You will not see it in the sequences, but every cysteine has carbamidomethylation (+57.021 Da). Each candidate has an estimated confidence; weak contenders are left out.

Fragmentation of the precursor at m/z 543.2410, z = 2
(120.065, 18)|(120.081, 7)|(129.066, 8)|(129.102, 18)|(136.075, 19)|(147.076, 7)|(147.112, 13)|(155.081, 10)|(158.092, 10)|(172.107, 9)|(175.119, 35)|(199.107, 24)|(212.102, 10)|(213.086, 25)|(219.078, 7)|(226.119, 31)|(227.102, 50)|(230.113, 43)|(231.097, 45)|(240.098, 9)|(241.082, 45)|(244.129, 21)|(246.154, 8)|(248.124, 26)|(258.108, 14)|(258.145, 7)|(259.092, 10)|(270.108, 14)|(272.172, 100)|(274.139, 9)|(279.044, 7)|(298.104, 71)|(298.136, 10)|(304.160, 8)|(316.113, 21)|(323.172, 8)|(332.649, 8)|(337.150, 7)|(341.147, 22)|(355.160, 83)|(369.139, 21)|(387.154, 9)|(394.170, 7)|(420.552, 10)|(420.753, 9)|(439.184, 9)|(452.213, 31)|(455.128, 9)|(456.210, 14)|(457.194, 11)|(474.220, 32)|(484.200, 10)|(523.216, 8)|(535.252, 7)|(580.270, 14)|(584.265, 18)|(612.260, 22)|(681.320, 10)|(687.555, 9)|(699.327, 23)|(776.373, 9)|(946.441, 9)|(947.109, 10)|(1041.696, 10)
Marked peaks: 120.065 y1, 226.119 int(GAP), 230.113 y2-H2O, 231.097 a2, 240.098 int(EGA-H2O), 241.082 b2-H2O, 248.124 y2, 258.108 int(EGA), 259.092 b2, 298.104 b3-H2O, 316.113 b3, 323.172 int(PGAP), 337.150 int(PEQ-H2O), 355.160 int(PEQ), 369.139 b4-H2O, 387.154 b4, 452.213 int(PGAPE), 456.210 y4-H2O, 457.194 y4-NH3, 474.220 y4, 484.200 b5, 523.216 b6-H2O, 580.270 int(PGAPEQ), 584.265 y6-H2O, 612.260 b7, 681.320 y7-H2O, 699.327 y7
Match: EEGAPGAPEQT 99%
Modified residues: none
Formula: C44H68N12O20
Share of listed intensity explained: 54%
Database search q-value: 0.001
From protein: Protein O-linked-mannose beta-1,2-N-acetylglucosaminyltransferase 1 (POMGNT1, Q8WZA1)
Protein positions: 650-660
Precursor neutral mass: 1084.467 Da
Order not fixed by the main ion series: G6-A7, P8-E9

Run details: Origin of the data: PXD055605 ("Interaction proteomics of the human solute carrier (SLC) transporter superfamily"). Taxonomy: Homo sapiens. Sample conditions: strain: HEK 293 Jump In T-REx; material: cells; genotype: overexpression of strep-HA-tagged SLC15A3; treatment: doxycycline induction; dose: 1 µg/mL doxycycline; time: 24 h induction; medium: high-glucose DMEM with 10% FBS; extract: StrepTactin affinity purification. For digestion, trypsin was used. Mass spectrometer: Q Exactive. Fragmentation method: HCD.